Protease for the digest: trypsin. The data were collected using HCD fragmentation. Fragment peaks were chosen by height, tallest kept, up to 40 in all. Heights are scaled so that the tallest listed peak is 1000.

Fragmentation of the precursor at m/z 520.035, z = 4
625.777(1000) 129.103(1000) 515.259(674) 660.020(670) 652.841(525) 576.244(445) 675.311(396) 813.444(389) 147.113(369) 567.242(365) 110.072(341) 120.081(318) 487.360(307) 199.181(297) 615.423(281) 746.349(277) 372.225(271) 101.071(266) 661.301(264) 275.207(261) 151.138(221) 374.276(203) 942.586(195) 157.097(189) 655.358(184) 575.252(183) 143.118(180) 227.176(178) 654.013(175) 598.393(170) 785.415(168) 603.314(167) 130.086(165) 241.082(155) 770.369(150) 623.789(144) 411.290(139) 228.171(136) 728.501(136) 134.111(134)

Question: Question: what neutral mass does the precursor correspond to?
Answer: Using (m/z − 1.00728) × 4, the mass is 2076.111 Da.

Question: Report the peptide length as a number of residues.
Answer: Residue count: 18.

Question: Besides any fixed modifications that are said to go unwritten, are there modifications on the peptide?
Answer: No, none.

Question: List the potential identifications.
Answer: VGLTHTMEHEDVIQIVKK (0.99)

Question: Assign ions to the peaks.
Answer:
  147.11 y1
  275.21 y2
  374.28 y3
  487.36 y4
  615.42 y5
  728.50 y6
  785.42 y13(2+)
  603.31 y15(3+)
  660.02 y17(3+)
  157.10 b2
  625.78 b11(2+)
  675.31 b12(2+)
  130.09 y1-NH3
  598.39 y5-NH3
  129.10 a2
  228.17 int(VK)
  101.07 imm. Q
  110.07 imm. H

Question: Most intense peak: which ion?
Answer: That's b11(2+) at m/z 625.777, in other words the first 11 residues (VGLTHTMEHED), charge 2+.

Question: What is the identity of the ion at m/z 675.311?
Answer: mz=675.311; ion=b12(2+); description=the first 12 residues (VGLTHTMEHEDV), charge 2+